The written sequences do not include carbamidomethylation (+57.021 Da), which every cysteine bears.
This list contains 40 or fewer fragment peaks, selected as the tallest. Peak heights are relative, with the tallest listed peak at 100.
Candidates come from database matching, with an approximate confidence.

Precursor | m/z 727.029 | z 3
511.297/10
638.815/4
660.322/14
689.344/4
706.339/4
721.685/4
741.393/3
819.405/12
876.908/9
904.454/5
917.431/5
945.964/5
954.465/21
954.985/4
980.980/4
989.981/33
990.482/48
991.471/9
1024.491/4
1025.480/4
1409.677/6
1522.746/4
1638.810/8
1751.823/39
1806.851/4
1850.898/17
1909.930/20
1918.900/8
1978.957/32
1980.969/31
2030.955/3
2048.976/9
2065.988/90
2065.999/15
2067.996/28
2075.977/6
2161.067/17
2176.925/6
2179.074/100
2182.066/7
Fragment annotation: 511.297 is y4, 660.322 is y17 3+, 741.393 is y6, 904.454 is y7, 917.431 is y15-NH3 2+, 945.964 is y16-NH3 2+, 954.465 is y16 2+, 980.980 is y17-H2O 2+, 989.981 is y17 2+, 990.482 is y17 2+ isotope, 1024.491 is y18-H2O 2+, 1409.677 is y11, 1522.746 is y12, 1751.823 is y14, 1850.898 is y15, 1918.900 is b17, 1978.957 is y17, 2048.976 is y18-NH3, 2065.988 is y18, 2179.074 is prec
Top hit: LSAGVDNLFDKDYTEHLNK
Probability: 99%
Other contenders: none in contention
Molecular formula: C96H147N25O33
Calculated monoisotopic mass: 2178.0593 Da
Explained intensity: 69%
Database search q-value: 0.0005
Observed mass: 2178.065 Da

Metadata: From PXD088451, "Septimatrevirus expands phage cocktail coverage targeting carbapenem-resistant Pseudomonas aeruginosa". The enzyme used for digestion was trypsin. MS instrument: timsTOF HT.